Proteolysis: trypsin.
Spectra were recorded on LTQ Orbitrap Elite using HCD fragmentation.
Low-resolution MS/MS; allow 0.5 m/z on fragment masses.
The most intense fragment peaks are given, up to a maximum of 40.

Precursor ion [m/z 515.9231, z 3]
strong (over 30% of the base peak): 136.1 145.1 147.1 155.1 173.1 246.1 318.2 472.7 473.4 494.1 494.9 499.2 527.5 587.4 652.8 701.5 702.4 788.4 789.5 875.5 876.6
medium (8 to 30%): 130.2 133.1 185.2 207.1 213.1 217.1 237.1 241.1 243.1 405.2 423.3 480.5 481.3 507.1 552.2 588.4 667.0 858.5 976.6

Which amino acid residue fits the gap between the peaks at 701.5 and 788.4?
Observed difference: 86.9. Matching residue: serine (S). Residue mass: 87.0.

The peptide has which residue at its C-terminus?
Lysine, written K.

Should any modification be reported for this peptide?
No, none.

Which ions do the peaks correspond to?
130.2 = y1-NH3; 136.1 = Imm-Y; 145.1 = a2; 147.1 = y1; 155.1 = b2-H2O; 173.1 = b2; 237.1 = y4 2+; 246.1 = y2; 318.2 = b3-H2O; 405.2 = b4-H2O; 423.3 = b4; 473.4 = y4; 480.5 = b9 2+ or y9-NH3 2+; 552.2 = b5-H2O; 587.4 = y5; 701.5 = y6; 702.4 = y6 isotope; 788.4 = y7; 789.5 = y7 isotope; 858.5 = y8-NH3; 875.5 = y8; 876.6 = y8 isotope; 976.6 = y9

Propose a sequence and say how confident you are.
{"ATYSFTSSNNNIVK": "99%"}

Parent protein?
Ig domain protein group 2 domain protein (Ccel_2358, B8I5F6, Ruminiclostridium cellulolyticum), residues 76 to 89.

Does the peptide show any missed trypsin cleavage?
Missed cleavages: none.

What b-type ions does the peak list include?
b2 and b4.

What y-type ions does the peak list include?
y1, y2, y4, y5, y6, y7, y8 and y9.